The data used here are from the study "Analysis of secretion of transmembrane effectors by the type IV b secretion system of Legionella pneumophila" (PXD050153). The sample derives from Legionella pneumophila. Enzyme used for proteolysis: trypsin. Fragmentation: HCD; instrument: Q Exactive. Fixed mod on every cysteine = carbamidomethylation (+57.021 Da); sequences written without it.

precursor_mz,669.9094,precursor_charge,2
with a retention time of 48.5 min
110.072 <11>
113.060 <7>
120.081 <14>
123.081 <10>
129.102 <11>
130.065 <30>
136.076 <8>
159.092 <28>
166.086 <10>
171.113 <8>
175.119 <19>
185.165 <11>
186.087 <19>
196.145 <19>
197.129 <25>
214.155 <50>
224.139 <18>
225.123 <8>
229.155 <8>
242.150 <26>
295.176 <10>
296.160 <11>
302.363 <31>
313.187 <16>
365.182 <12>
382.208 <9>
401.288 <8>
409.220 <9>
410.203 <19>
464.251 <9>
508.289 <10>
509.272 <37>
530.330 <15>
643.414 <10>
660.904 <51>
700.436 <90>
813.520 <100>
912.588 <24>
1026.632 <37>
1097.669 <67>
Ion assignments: int. LG = 171.11, y(1) = 175.12, int. AN = 186.09, a(2) = 214.16, b(2)-H2O = 224.14, b(2)-NH3 = 225.12, b(2) = 242.15, b(3)-H2O = 295.18, b(3)-NH3 = 296.16, b(3) = 313.19, y(3) = 401.29, b(4)-H2O = 409.22, b(4)-NH3 = 410.20, b(5)-H2O = 508.29, b(5)-NH3 = 509.27, y(4) = 530.33, y(5) = 643.41, prec-H2O++ = 660.90, y(6) = 700.44, y(7) = 813.52, y(8) = 912.59, y(9) = 1026.63, y(10) = 1097.67
ID: QLANVLGIELLR
Match probability: 0.99
Elemental formula: C60H107N17O17
Theoretical neutral mass: 1337.8031 Da
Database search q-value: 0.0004
Protein: ATP-dependent Clp protease ATP-binding subunit ClpA (clpA, A0AAN5Q503)
Location: 512-523
Protein's organism: Legionella pneumophila
Measured neutral mass: 1337.804 Da
Stretches of unproven order: Q1-L2